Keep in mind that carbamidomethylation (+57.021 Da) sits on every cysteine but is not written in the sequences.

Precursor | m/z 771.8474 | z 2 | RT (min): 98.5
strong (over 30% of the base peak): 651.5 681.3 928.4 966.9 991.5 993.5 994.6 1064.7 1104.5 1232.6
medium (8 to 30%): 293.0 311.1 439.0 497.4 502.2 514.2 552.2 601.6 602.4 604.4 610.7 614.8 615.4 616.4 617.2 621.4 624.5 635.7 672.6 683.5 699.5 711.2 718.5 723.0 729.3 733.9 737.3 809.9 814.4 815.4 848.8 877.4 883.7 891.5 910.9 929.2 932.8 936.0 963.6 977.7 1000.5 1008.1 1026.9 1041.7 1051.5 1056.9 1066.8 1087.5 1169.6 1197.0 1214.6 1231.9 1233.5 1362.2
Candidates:
- AACAQLNDFLQEY	high
Modified residues: only the fixed ones | Calculated monoisotopic mass: 1541.6820 Da | Bonds covered: 8 of 12 | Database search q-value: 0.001 | Termini: one end was not made by the enzyme
Annotation: y2 at 311.1, y3 at 439.0, y4 at 552.2, y5 at 699.5, y6 at 814.4, y7 at 928.4, y8 at 1041.7, y9 at 1169.6, b5 at 502.2, b6 at 615.4, b7 at 729.3, b9 at 991.5, b10 at 1104.5, b11 at 1232.6, y2-H2O at 293.0, y5-H2O at 681.3, b10-NH3 at 1087.5, b11-H2O at 1214.6, y7 M+1 at 929.2, b11 M+1 at 1233.5

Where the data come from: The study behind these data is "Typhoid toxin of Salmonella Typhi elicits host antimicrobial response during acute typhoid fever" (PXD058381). Source species: Homo sapiens. The sample: material: blood plasma, immunodepleted of 14 abundant proteins. Proteins were subjected to digestion with trypsin. MS2 spectra: CID, acquired on LTQ Orbitrap Elite. Low-resolution MS/MS; allow 0.5 m/z on fragment masses.